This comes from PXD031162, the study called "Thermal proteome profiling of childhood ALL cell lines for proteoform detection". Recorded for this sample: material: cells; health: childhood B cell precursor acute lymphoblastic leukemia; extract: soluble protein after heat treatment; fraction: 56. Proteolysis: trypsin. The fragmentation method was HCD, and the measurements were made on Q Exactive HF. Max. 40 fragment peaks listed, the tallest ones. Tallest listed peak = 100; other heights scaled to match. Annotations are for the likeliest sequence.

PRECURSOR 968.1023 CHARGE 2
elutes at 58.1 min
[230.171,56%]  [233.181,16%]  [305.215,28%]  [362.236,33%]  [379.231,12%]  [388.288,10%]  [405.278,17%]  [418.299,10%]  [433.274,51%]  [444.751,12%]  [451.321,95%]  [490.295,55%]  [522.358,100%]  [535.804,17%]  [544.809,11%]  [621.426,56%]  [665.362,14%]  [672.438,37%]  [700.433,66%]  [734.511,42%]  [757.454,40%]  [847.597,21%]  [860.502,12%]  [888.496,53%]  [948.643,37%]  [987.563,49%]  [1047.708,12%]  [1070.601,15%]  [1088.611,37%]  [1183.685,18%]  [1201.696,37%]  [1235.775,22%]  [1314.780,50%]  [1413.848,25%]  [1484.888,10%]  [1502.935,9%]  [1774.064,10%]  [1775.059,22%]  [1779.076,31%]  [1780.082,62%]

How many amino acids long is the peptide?
It has 14 residues.

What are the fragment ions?
305.215 → cleaved tag
362.236 → b1
405.278 → a2
433.274 → b2
451.321 → y1
490.295 → b3
522.358 → y2
621.426 → y3
672.438 → a5
700.433 → b5
734.511 → y4
757.454 → b6
847.597 → y5
860.502 → a7
888.496 → b7
948.643 → y6
987.563 → b8
1047.708 → y7
1070.601 → b9-H2O
1088.611 → b9
1183.685 → b10-H2O
1201.696 → b10
1235.775 → y9
1314.780 → b11
1413.848 → b12
1484.888 → b13
1502.935 → y12

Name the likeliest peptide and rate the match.
(tmtpro)-GAGPIGMVTLLVAK(tmtpro) [almost certain, 99%]

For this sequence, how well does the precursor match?
Error in ppm: +0.9 (calculated m/z 968.1015).